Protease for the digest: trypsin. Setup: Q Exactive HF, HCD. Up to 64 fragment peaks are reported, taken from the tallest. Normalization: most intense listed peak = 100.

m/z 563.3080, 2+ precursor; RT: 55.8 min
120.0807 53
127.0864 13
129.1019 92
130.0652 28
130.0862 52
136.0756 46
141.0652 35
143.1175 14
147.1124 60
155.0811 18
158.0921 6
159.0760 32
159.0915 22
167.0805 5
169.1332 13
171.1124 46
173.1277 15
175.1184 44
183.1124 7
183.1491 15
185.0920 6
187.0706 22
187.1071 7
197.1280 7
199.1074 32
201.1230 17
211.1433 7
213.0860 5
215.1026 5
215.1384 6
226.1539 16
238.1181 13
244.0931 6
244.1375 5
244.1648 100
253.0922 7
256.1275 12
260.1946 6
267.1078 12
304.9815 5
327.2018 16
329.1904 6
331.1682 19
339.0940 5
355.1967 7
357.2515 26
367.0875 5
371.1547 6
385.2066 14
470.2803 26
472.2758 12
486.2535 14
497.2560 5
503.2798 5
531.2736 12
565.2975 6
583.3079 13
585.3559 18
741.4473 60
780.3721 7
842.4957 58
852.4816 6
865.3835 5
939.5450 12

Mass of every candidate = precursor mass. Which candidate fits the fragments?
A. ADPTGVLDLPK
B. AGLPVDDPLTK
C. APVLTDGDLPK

A; ADPTGVLDLPK. The b and y ion matches total 10 for A, 1 for B and 4 for C.

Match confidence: confident, 99%
Identified fragments: 129.1019: y1-H2O, 130.0862: y1-NH3, 147.1124: y1, 159.0760: a2, 187.0706: b2, 226.1539: y2-H2O, 244.1648: y2, 256.1275: a3, 355.1967: int(PTGV), 357.2515: y3, 371.1547: int(DPTG), 385.2066: int(GVLD), 470.2803: y9++, 472.2758: y4, 583.3079: int(PTGVLD), 585.3559: y5, 741.4473: y7, 842.4957: y8, 939.5450: y9